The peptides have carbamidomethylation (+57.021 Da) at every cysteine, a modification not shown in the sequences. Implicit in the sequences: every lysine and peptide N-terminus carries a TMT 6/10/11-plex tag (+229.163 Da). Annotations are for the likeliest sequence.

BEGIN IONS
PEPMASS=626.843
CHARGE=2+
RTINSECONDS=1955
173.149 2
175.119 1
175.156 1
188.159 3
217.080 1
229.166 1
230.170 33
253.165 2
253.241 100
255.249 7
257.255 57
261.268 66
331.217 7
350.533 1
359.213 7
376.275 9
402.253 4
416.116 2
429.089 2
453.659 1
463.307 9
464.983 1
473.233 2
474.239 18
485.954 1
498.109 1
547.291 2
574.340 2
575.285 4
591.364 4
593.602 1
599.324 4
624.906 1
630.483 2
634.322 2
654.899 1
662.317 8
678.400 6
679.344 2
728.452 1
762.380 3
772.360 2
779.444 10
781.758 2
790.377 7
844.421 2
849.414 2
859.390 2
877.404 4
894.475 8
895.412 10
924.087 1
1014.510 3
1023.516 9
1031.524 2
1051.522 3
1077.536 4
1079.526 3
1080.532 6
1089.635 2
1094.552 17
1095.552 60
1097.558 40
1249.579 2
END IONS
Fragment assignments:
376.275  y1+
463.307  y2+
591.364  y3+
678.400  y4+
779.444  y5+
894.475  y6+
359.213  b1+
474.239  b2+
575.285  b3+
662.317  b4+
790.377  b5+
877.404  b6+
574.340  y3-NH3+
772.360  b5-H2O+
859.390  b6-H2O+
331.217  a1+
547.291  a3+
634.322  a4+
762.380  a5+
849.414  a6+
230.170  cleaved tag
Assignment: EDTSQSK [0.70]

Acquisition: The biological material was derived from Mytilus galloprovincialis. Conditions of this sample: run type: fraction series; material: gills; mixed conditions: control, solvent control (acetone) and TDCPP 10 µg/L at 7 and 28 days; extract: high pH reversed-phase peptide fraction; fraction: fraction 1. enzyme=trypsin. Instrument for these spectra: LTQ Orbitrap Elite.